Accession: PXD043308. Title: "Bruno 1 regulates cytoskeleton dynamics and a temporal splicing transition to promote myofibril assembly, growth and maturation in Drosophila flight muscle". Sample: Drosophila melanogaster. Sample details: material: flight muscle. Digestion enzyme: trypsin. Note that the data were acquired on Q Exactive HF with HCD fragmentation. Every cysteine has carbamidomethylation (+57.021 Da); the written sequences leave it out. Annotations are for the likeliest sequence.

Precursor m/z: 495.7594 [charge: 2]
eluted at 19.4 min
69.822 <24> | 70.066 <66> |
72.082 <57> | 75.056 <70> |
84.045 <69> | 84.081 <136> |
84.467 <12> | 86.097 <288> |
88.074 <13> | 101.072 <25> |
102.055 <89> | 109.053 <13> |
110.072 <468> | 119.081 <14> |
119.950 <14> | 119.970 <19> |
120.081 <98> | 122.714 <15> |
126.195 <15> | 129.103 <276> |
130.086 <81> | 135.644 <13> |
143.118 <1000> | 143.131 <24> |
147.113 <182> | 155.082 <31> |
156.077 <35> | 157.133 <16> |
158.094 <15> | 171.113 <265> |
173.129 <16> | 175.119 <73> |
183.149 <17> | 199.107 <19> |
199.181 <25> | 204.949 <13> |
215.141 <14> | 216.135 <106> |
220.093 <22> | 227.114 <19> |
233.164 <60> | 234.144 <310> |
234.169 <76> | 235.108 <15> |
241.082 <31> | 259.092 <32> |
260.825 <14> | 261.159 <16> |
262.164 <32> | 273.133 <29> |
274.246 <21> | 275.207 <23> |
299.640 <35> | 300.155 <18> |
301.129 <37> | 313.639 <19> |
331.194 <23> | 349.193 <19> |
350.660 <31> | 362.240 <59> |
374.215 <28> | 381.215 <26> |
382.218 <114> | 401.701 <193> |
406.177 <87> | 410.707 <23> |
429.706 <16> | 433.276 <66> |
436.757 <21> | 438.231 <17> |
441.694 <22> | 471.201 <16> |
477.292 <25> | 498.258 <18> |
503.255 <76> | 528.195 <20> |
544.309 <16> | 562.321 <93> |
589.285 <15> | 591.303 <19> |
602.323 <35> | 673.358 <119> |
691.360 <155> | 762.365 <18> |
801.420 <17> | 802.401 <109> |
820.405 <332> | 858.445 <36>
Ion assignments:
| m/z | ion |
|---|---|
| 147.113 | y1 +K |
| 275.207 | y2 +K |
| 362.240 | y3 +S |
| 433.276 | y4 +A |
| 562.321 | y5 +E |
| 691.360 | y6 +E |
| 820.405 | y7 +E |
| 410.707 | y7^2 |
| 171.113 | b2 +GI |
| 300.155 | b3 +E |
| 129.103 | y1-18 |
| 130.086 | y1-17 |
| 544.309 | y5-18 |
| 673.358 | y6-18 |
| 802.401 | y7-18 |
| 401.701 | y7-18^2 |
| 143.118 | a2 |
| 216.135 | int(SK) |
| 241.082 | int(EE-18) |
| 259.092 | int(EE) |
| 84.045 | imm. E-18 |
| 84.081 | imm. K-17 |
| 86.097 | imm. L/I |
| 102.055 | imm. E |
Candidate peptides:
#1 GIEEEASKK 0.99
Modifications: none; Theoretical neutral mass: 989.5029 Da; Bonds covered: 7 of 8; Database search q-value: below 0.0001; Species: Drosophila melanogaster; Precursor neutral mass: 989.504 Da